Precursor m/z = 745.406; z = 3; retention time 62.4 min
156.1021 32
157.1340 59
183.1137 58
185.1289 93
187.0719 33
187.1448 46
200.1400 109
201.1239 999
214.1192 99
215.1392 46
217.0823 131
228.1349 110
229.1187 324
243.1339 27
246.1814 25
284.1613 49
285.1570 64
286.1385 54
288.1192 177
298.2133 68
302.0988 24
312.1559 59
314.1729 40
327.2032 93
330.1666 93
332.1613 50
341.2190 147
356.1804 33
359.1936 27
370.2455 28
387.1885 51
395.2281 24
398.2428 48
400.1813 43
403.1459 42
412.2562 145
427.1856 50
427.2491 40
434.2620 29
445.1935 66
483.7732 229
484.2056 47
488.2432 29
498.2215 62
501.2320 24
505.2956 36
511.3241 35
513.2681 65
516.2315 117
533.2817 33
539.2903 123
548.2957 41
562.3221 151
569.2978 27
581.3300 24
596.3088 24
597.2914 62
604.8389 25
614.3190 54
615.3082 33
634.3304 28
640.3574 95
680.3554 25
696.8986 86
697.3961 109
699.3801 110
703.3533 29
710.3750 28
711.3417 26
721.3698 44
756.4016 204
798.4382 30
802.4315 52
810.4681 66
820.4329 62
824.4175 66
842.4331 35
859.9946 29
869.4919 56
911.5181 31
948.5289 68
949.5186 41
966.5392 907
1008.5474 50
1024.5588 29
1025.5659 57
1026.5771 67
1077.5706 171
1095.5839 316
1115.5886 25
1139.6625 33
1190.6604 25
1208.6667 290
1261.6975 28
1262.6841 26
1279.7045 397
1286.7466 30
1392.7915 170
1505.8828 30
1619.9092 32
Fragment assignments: 157.1340 [internal-LA-CO] | 185.1289 [internal-LA] | 187.0719 [internal-DA] | 187.1448 [internal-LT-CO] | 200.1400 [internal-NL-CO] | 201.1239 [a2] | 214.1192 [internal-VN] | 215.1392 [internal-LT] | 217.0823 [internal-TD] | 228.1349 [internal-NL] | 229.1187 [b2] | 243.1339 [internal-IE] | 246.1814 [y2] | 285.1570 [internal-AVN] | 286.1385 [internal-DAV] | 288.1192 [internal-TDA] | 298.2133 [internal-LLA] | 312.1559 [b3-H2O] | 314.1729 [internal-AIE] | 327.2032 [internal-VNL] | 330.1666 [b3] | 341.2190 [internal-NLL] | 359.1936 [internal-ATSV] | 387.1885 [internal-TDAV] | 398.2428 [internal-AVNL] | 400.1813 [internal-DAVN] | 412.2562 [internal-NLLA] | 427.1856 [b4-H2O] | 434.2620 [y4] | 445.1935 [b4] | 483.7732 [y10^2] | 498.2215 [b5-H2O] | 505.2956 [y5] | 516.2315 [b5] | 533.2817 [internal-PLGHGA] | 539.2903 [y11-H2O^2] | 548.2957 [y11^2] | 562.3221 [y6] | 597.2914 [b6-H2O] | 604.8389 [y12^2] | 640.3574 [y13^2] | 696.8986 [y14^2] | 697.3961 [y14^2 iso1] | 699.3801 [y7] | 756.4016 [y8] | 810.4681 [y16^2] | 824.4175 [b8-H2O] | 842.4331 [b8] | 859.9946 [y17^2] | 869.4919 [y9] | 948.5289 [y10-H2O] | 949.5186 [y10-NH3] | 966.5392 [y10] | 1008.5474 [b10-H2O] | 1077.5706 [y11-H2O] | 1095.5839 [y11] | 1190.6604 [y12-H2O] | 1208.6667 [y12] | 1261.6975 [y13-H2O] | 1262.6841 [y13-NH3] | 1279.7045 [y13] | 1392.7915 [y14] | 1505.8828 [y15] | 1619.9092 [y16]
Best hit: DLTDAVNLLAIEPLGHGATSVK, confident
PTMs: none
Formula: C98H164N26O33
Intensity explained: 85%
Bond coverage: 18 of 21
Protein: AB hydrolase-1 domain-containing protein (FUG_LOCUS89299, A0A2H3HI74)
Location: 54-75
Taxon: Gibberella zeae
Precursor neutral mass: 2233.196 Da
Order not fixed by the main ion series: D1-L2, T19-S20, V21-K22

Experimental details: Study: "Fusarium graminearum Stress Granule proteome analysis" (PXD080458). The material is from Fusarium graminearum. Recorded for this sample: extract: stress granule-enriched fraction. Enzymatic digestion was performed using trypsin. Measured on Q Exactive.